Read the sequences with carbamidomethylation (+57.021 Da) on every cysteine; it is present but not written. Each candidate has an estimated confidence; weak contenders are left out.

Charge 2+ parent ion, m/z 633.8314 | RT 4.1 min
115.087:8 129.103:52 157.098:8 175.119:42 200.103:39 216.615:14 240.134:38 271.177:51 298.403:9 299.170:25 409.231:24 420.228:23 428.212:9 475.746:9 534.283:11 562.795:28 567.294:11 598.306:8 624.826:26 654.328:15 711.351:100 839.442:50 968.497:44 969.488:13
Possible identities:
1) AAGVEKGSGTPHR	99%
Modifications: none
Elemental formula: C52H87N19O18
Matched intensity: 89%
Bond coverage: 10 of 12
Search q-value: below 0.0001
Protein match: Large ribosomal subunit protein uL11 (rplK, Q0RRT6)
Organism: Frankia alni
Order not fixed by the main ion series: G9-T10, P11-H12
Labelled peaks:
m/z 175.119: y1
m/z 409.231: y3
m/z 567.294: y5
m/z 654.328: y6
m/z 711.351: y7
m/z 839.442: y8
m/z 420.228: y8^2
m/z 968.497: y9
m/z 534.283: y10^2
m/z 562.795: y11^2
m/z 598.306: y12^2
m/z 200.103: b3
m/z 299.170: b4
m/z 428.212: b5
m/z 475.746: y9-H2O^2
m/z 115.087: a2
m/z 271.177: a4
m/z 624.826: precursor-H2O^2
m/z 129.103: internal-GV-CO
m/z 157.098: internal-GV

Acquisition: Sampled organism(s): Frankia alni ACN14a. Experimental condition: strain: ACN14a. Protease for the digest: trypsin. Run on Q Exactive.